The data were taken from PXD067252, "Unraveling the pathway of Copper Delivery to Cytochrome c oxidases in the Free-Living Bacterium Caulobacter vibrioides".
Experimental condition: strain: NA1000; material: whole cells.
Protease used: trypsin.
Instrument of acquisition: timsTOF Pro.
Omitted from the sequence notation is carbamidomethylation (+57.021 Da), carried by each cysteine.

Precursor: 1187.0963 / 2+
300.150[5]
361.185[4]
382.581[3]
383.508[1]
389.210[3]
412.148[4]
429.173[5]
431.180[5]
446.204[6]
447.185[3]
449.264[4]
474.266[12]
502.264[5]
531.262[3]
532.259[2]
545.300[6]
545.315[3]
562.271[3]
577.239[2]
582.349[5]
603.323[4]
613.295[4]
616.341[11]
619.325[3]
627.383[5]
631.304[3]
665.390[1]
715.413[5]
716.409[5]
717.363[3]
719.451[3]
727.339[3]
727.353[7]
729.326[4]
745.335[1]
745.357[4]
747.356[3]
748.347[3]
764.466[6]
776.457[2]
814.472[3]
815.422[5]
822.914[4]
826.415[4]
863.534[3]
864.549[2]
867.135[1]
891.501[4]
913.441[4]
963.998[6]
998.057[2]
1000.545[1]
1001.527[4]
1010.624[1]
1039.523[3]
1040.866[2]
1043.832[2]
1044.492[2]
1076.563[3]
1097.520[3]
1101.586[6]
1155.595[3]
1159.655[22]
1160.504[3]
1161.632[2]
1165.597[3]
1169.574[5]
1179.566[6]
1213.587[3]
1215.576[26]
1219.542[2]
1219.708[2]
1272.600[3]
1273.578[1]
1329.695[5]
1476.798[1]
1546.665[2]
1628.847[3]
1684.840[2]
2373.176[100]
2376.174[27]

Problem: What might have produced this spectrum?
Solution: EAVM(+15.99)LANPAMDITDAVVAALDAR (very likely)

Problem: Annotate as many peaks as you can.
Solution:
300.150,b3
361.185,y3
429.173,b4-18
446.204,int. M(+15.99)LAN
447.185,b4
474.266,y4
545.300,y5
613.295,b6-18
616.341,y6
631.304,b6
715.413,y7
717.363,a7
727.339,b7-18
745.357,b7
814.472,y8
913.441,b9
963.998,y19^2+
1000.545,y10
1044.492,b10
1101.586,y11
1272.600,b12
1329.695,y13
1628.847,y16
2373.176,prec

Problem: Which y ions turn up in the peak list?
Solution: y3, y4, y5, y6, y7, y8, y10, y11, y13, y16 and y19.

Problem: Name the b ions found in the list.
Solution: b3, b4, b6, b7, b9, b10 and b12.

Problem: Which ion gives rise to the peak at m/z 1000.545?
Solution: Peak m/z 1000.545 -> y10: the last 10 residues (DAVVAALDAR), charge 1+.